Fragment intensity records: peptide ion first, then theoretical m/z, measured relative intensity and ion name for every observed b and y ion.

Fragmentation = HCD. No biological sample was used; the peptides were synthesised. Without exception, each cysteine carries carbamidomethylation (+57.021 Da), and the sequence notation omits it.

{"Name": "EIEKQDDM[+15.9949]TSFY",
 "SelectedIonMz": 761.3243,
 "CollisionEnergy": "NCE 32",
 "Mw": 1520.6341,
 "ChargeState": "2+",
 "mz_values": [329.150,182.081,243.134,858.384,372.177,628.330,743.357,1005.419,500.271,503.213,1193.499,416.182,429.696,517.229,553.737,664.265,1106.467,1150.472,1279.515],
 "intensity_values": [1.00,0.72,0.35,0.21,0.12,0.11,0.11,0.07,0.05,0.05,0.05,0.03,0.03,0.03,0.02,0.02,0.02,0.02,0.02],
 "ion": ["y2","y1","b2","b7","b3","b5","b6","b8","b4","b8²⁺","b10","y3","b7²⁺","y4","b9²⁺","y5","b9","y9","y10"]}

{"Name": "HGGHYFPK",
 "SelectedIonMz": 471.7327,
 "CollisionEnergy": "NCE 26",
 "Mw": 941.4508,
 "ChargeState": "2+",
 "mz_values": [244.166,699.300,805.399,552.231,350.154,195.088,391.234,147.113,389.168,403.203,748.378],
 "intensity_values": [1.00,0.77,0.25,0.19,0.16,0.15,0.15,0.13,0.13,0.07,0.05],
 "ion": ["y2","b6","y7","b5","b6²⁺","b2","y3","y1","b4","y7²⁺","y6"]}

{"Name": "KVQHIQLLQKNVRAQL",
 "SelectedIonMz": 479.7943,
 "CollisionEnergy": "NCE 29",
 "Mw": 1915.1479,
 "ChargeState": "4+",
 "mz_values": [700.410,493.288,586.367,424.261,595.692,596.692,480.803,132.102,367.719,591.870,487.299,655.899,475.296,544.832,520.983,535.327,828.505,553.006,780.970,247.148,414.756,606.372,303.690,563.669,712.441,847.515,960.599,406.256,444.270,529.326,734.431,956.564,608.880,356.229,478.785,1088.657],
 "intensity_values": [1.00,0.78,0.78,0.73,0.62,0.62,0.51,0.49,0.49,0.43,0.38,0.38,0.22,0.22,0.19,0.19,0.19,0.16,0.16,0.14,0.14,0.14,0.11,0.11,0.11,0.11,0.11,0.08,0.08,0.08,0.08,0.08,0.05,0.03,0.03,0.03],
 "ion": ["y6","b4","y5","b7²⁺","b15³⁺","y15³⁺","b8²⁺","y1","b6²⁺","y10²⁺","y4","y11²⁺","y12³⁺","b9²⁺","y13³⁺","y9²⁺","y7","b14³⁺","y13²⁺","b4²⁺","y7²⁺","b5","b5²⁺","y14³⁺","y12²⁺","b7","b8","b10³⁺","b11³⁺","b13³⁺","b6","y8","b10²⁺","b3","y8²⁺","b9"]}

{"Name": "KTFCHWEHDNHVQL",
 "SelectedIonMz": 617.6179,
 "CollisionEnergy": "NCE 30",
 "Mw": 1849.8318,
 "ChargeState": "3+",
 "mz_values": [746.812,796.347,260.160,861.876,811.352,674.308,678.283,737.818,132.102,621.261,860.387,537.249,431.712,495.219,610.331,657.802,359.229,589.273,991.459,563.748,989.430,230.150,430.697,1177.538,1241.516,1355.559,337.658,496.288,377.218],
 "intensity_values": [1.00,0.72,0.34,0.32,0.19,0.18,0.18,0.18,0.12,0.11,0.11,0.10,0.09,0.09,0.07,0.07,0.06,0.06,0.06,0.05,0.05,0.04,0.03,0.03,0.03,0.03,0.02,0.02,0.01],
 "ion": ["b11²⁺","b12²⁺","y2","y13²⁺","y12²⁺","b5","b10²⁺","y11²⁺","y1","b9²⁺","b6","b4","y7²⁺","b7²⁺","y5","y10²⁺","y3","y9²⁺","y8","b8²⁺","b7","b2","b6²⁺","y9","b9","b10","b5²⁺","y4","b3"]}

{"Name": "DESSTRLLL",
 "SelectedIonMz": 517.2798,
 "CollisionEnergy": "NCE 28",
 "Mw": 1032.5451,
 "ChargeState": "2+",
 "mz_values": [789.483,245.077,702.451,902.458,132.102,676.290,615.419,245.186,338.648,332.109,395.190,514.371,451.733],
 "intensity_values": [1.00,0.50,0.30,0.19,0.14,0.14,0.13,0.08,0.07,0.06,0.05,0.04,0.01],
 "ion": ["y7","b2","y6","b8","y1","b6","y5","y2","b6²⁺","b3","b7²⁺","y4","b8²⁺"]}

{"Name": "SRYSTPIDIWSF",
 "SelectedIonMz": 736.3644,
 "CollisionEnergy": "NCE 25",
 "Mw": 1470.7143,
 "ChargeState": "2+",
 "mz_values": [1033.531,920.447,253.118,1219.611,595.283,439.198,517.269,610.309,653.825,460.727,805.420,166.086,877.445,494.236,552.282,1306.643,667.309],
 "intensity_values": [1.00,0.47,0.41,0.37,0.25,0.24,0.22,0.22,0.21,0.18,0.15,0.10,0.09,0.03,0.03,0.03,0.01],
 "ion": ["b9","b8","y2","b10","b5","y3","b9²⁺","b10²⁺","b11²⁺","b8²⁺","b7","y1","y7","b4","y4","b11","y5"]}

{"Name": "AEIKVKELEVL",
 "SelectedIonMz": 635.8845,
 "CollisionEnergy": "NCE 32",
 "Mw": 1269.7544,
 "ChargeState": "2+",
 "mz_values": [201.087,1040.599,231.170,570.337,541.334,520.803,957.598,132.102,911.556,798.472,829.503,730.435,314.171,535.845,1139.667,1070.682,669.429,479.303,360.213],
 "intensity_values": [1.00,0.63,0.53,0.44,0.34,0.32,0.30,0.28,0.23,0.22,0.20,0.18,0.15,0.14,0.12,0.11,0.07,0.06,0.03],
 "ion": ["b2","b9","y2","b10²⁺","b5","b9²⁺","y8","y1","b8","b7","y7","y6","b3","y9²⁺","b10","y9","b6","y8²⁺","y3"]}